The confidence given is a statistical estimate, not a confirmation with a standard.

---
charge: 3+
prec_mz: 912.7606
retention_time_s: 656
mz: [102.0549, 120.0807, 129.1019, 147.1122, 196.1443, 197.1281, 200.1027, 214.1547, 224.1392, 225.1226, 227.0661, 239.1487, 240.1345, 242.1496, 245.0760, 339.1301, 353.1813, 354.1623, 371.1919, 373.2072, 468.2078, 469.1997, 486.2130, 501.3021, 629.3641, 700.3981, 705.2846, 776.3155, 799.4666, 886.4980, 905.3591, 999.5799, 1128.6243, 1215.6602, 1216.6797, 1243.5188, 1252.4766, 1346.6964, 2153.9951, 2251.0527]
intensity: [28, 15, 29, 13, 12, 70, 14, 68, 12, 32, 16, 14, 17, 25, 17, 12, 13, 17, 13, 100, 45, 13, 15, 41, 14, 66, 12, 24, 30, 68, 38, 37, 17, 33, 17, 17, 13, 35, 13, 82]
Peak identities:
m/z 147.1122: y1
m/z 373.2072: y3
m/z 501.3021: y4
m/z 629.3641: y5
m/z 700.3981: y6
m/z 799.4666: y7
m/z 886.4980: y8
m/z 999.5799: y9
m/z 1128.6243: y10
m/z 1215.6602: y11
m/z 2153.9951: y20
m/z 2251.0527: y21
m/z 242.1496: b2
m/z 371.1919: b3
m/z 129.1019: y1-H2O
m/z 224.1392: b2-H2O
m/z 225.1226: b2-NH3
m/z 353.1813: b3-H2O
m/z 354.1623: b3-NH3
m/z 468.2078: b4-H2O
m/z 214.1547: a2
m/z 200.1027: int. AQ
m/z 227.0661: int. ED-H2O
m/z 245.0760: int. ED
m/z 102.0549: imm(E)
m/z 120.0807: imm(F)
Rank 1: QLEDPDGSFANAEM[Oxidation]SELSVAQKPEK
Estimated confidence: 85%
Alternatives: QLEDP[Oxidation]DGSFANAEMSELSVAQKPEK, 10%
Same sequence; the site is what is uncertain.
Mods: oxidation on M14
Error: +0.1 ppm
Share of listed intensity explained: 73%

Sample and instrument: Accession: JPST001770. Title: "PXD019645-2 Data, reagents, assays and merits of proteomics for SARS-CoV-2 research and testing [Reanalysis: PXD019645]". The protein sample was treated with trypsin for digestion. The measurements were made on Orbitrap Fusion Lumos.